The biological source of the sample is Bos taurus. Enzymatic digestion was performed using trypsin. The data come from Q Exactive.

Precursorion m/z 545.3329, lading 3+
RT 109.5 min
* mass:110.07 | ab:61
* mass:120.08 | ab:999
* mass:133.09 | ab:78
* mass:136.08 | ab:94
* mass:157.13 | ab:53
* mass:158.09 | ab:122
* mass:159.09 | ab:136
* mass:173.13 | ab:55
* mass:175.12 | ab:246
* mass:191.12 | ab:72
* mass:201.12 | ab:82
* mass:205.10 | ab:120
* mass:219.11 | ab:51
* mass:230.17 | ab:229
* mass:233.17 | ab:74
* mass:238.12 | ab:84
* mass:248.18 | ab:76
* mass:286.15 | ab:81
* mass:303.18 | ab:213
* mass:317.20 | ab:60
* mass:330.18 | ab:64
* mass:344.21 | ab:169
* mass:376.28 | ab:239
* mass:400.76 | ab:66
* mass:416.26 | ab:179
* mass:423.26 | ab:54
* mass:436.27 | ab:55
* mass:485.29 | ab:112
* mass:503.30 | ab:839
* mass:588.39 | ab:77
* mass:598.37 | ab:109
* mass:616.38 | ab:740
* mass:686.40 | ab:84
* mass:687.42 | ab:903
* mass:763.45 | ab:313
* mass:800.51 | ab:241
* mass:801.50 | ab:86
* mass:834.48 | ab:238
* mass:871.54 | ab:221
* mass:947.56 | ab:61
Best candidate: (+229.16)-SVSIALAFLSLGAR - 98%
Elemental formula: C72[13C]4H129N18[15N]O20 | Backbone bonds with an ion: 9 of 13 | Residues whose order the peaks leave open: F8-L11, G12-A13
Assignments:
- 175.12: y1
- 303.18: y3
- 763.45: y7
- 834.48: y8
- 947.56: y9
- 317.20: b1
- 416.26: b2
- 503.30: b3
- 616.38: b4
- 687.42: b5
- 800.51: b6
- 871.54: b7
- 158.09: y1-NH3
- 286.15: y3-NH3
- 485.29: b3-H2O
- 598.37: b4-H2O
- 588.39: a4
- 173.13: int. SI-CO
- 191.12: int. AF-CO
- 201.12: int. SI
- 219.11: int. AF
- 120.08: imm. F
- 230.17: cleaved tag